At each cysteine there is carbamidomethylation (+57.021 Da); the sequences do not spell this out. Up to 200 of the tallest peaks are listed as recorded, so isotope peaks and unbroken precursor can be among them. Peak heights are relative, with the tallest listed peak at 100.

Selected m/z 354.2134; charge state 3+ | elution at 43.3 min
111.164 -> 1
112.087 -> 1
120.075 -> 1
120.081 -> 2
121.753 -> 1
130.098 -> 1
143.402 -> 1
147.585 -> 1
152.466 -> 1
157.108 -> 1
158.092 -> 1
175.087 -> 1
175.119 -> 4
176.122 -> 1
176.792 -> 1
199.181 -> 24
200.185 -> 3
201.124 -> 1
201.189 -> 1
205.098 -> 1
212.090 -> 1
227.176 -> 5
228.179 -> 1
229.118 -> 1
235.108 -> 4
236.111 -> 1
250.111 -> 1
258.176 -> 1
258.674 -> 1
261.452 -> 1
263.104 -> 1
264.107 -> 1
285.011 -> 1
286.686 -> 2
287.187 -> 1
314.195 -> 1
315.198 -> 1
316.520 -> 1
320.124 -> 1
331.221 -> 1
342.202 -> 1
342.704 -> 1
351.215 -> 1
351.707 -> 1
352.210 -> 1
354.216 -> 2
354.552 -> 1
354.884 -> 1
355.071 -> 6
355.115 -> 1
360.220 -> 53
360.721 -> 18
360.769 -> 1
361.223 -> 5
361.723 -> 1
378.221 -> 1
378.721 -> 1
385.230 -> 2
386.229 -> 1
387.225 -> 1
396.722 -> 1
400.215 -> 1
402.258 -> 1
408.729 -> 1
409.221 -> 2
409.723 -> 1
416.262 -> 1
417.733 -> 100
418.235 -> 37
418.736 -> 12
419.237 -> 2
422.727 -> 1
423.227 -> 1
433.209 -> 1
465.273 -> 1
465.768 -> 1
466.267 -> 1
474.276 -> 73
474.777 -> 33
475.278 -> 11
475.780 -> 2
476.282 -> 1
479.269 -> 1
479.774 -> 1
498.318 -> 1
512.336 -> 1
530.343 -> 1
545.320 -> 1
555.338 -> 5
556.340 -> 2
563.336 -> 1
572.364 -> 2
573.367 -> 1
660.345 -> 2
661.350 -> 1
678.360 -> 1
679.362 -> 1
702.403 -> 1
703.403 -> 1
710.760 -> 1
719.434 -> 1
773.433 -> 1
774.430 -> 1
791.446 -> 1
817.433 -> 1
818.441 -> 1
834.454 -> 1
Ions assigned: y7^2 417.733, y8^2 474.276, y6^2 360.220, y7^2 13C 418.235, y8^2 13C 474.777, a2 199.181, y6^2 13C 360.721, y7^2 13C2 418.736, y8^2 13C2 475.278, b2 227.176, y5-NH3 555.338, y6^2 13C2 361.223, int(DF-CO) 235.108, y1 175.119, a2 13C 200.185, y7-NH3^2 409.221, y5^2 286.686, y8^2 13C3 475.780, y7^2 13C3 419.237, imm. F 120.081, y5 572.364, y3-NH3 385.230, p^3 354.216, y5-NH3 13C 556.340, int(DFG) 320.124, y3 402.258, int(DF) 263.104, y6-NH3 702.403, y6-NH3^2 351.707, y4-NH3 498.318, y7-H2O^2 408.729, int(ID) 229.118, y8-NH3^2 465.768, y7-NH3 817.433, y7-NH3^2 13C 409.723, int(DF-CO) 13C 236.111, imm. R-NH3 112.087, y5^2 13C 287.187, b3 342.202, y6 719.434, b2 13C 228.179, p^3 13C 354.552, y8^3 316.520, y8-H2O^2 465.273, p^3 13C2 354.884, y5 13C 573.367, y7-NH3 13C 818.441, int(ID-CO) 201.124, y8-NH3^2 13C 466.267, y7 834.454, y6-NH3^2 13C 352.210, y6-NH3 13C 703.403, y2 331.221, y6^2 13C3 361.723, int(FG) 205.098, y2-NH3 314.195, int(IDFG) 433.209, y4^2 258.176, y1-H2O 157.108, y1 13C 176.122, int(DF) 13C 264.107, a2 13C2 201.189, y1-NH3 158.092
Sequence: IIDFGLARR (0.70); else LIDFGLARR (0.30)
Observed mass: 1059.618 Da

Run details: Biological source: Homo sapiens. The sample was digested using trypsin. Spectra were acquired by HCD fragmentation.